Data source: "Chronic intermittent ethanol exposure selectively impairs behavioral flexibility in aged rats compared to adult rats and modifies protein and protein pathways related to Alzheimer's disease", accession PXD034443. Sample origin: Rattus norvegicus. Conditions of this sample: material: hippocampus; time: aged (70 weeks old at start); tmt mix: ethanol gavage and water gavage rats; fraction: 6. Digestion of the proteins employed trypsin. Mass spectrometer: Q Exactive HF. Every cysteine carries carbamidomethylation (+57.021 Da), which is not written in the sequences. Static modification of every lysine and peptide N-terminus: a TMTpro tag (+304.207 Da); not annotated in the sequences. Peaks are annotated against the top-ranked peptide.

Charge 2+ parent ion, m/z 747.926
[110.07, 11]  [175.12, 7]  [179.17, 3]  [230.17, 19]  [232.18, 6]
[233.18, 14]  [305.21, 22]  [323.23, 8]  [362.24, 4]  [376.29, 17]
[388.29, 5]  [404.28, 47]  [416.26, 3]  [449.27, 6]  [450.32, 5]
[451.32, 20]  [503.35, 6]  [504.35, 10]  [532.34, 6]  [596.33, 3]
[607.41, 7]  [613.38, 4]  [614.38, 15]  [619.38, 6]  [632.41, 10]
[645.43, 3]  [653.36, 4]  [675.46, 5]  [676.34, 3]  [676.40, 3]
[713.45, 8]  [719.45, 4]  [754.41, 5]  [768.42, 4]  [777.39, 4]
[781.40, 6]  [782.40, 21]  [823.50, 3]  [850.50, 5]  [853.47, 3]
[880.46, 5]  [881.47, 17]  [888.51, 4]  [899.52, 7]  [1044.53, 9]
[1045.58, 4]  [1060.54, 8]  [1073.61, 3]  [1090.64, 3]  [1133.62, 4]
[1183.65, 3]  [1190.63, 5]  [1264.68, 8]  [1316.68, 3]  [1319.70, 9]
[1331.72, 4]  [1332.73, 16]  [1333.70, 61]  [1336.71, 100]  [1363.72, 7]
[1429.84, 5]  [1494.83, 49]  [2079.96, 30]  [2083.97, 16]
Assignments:
305.21 whole tag
362.24 b1
449.27 b2
451.32 y1
596.33 b3
614.38 y2
653.36 b4
713.45 y3
754.41 a5
782.40 b5
853.47 a6
881.47 b6
899.52 y5
1044.53 b7
1133.62 y7
Likeliest peptide: GSFGEVYK - 99%
Molecular formula: C57[13C]14H109N11[15N]4O19 | Theoretical neutral mass: 1493.8375 Da | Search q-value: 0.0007 | Source protein: non-specific serine/threonine protein kinase (Stk25, A0A8I5ZQ80) | Organism: Rattus norvegicus | Order not shown by the fragments: none